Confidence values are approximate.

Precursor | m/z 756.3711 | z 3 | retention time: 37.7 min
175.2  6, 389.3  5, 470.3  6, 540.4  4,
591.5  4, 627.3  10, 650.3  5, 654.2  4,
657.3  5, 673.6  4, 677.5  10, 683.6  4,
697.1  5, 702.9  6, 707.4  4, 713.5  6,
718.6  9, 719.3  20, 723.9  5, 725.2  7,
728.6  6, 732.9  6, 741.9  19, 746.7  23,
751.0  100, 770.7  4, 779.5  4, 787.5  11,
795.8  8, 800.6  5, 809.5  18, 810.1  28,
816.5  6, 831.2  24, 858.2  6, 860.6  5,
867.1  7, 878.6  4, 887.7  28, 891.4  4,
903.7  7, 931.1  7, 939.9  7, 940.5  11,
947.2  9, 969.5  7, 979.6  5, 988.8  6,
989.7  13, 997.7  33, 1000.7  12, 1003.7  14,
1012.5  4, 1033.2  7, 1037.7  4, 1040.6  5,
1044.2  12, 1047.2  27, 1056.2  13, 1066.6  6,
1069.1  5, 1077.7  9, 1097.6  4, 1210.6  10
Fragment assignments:
y1: 175.2
y6: 677.5
y16 2+: 831.2
y17 2+: 887.7
b9: 969.5
b10: 1040.6
b11: 1097.6
b15 2+: 795.8
b17 2+: 903.7
b18 2+: 947.2
b19 2+: 1003.7
b20 2+: 1047.2
y7-NH3: 816.5
y8-NH3: 979.6
y9-NH3: 1066.6
y11-NH3: 1210.6
b13-H2O 2+: 627.3
Possible peptides:
- YSSRLSSSTAGSSYRSQSLSR - very strong, 99%
Modifications: none
Calculated mass: 2266.0938 Da
Precursor error: -1.0 ppm
Matched intensity: 27%
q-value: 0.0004
Protein match: Alpha-internexin (INA, A0A6J0TDK1)
Position in protein: 24-44
Order not fixed by the main ion series: Y1-R4, S6-T9, S12-R15, S16-Q17

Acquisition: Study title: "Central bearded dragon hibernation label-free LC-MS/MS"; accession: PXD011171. Species: Pogona vitticeps. Digestion of the proteins employed trypsin. The peptides were measured on Orbitrap Fusion Lumos. The fragment scans are low resolution (about ±0.5 m/z).